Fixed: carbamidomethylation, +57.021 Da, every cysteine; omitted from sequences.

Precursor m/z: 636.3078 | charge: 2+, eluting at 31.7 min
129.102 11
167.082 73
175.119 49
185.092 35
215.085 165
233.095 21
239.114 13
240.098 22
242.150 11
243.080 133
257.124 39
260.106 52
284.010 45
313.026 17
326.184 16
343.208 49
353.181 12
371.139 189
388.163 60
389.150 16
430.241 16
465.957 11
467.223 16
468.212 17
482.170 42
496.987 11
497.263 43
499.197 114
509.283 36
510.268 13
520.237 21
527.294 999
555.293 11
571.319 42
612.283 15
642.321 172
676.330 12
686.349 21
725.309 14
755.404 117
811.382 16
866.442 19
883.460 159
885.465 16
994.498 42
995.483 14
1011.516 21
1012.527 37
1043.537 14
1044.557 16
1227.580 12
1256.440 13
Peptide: [+42.0106]-SMQQLDPSPAR
Confidence: very strong, 99%
Also possible: -
Monoisotopic mass: 1270.5976 Da
Bond coverage: 8 of 10
Precursor neutral mass: 1270.601 Da
Order taken from the database: S1-M2, P9-A10
Ion assignments: internal PS-H2O at 167.082; y1 at 175.119; internal PS at 185.092; a2 at 233.095; internal QL at 242.150; b2-H2O at 243.080; internal QQ at 257.124; internal MQ at 260.106; y3-NH3 at 326.184; y3 at 343.208; internal PSPA at 353.181; b3-H2O at 371.139; internal MQQ at 388.163; b3 at 389.150; y4 at 430.241; y9-H2O^2+ at 497.263; b4-H2O at 499.197; y5-H2O at 509.283; y5-NH3 at 510.268; y5 at 527.294; b5-H2O at 612.283; y6 at 642.321; y7 at 755.404; y8-NH3 at 866.442; y8 at 883.460; y9-NH3 at 994.498; y9 at 1011.516

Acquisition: The sample derives from Homo sapiens. Digested with trypsin. Fragmentation type: HCD.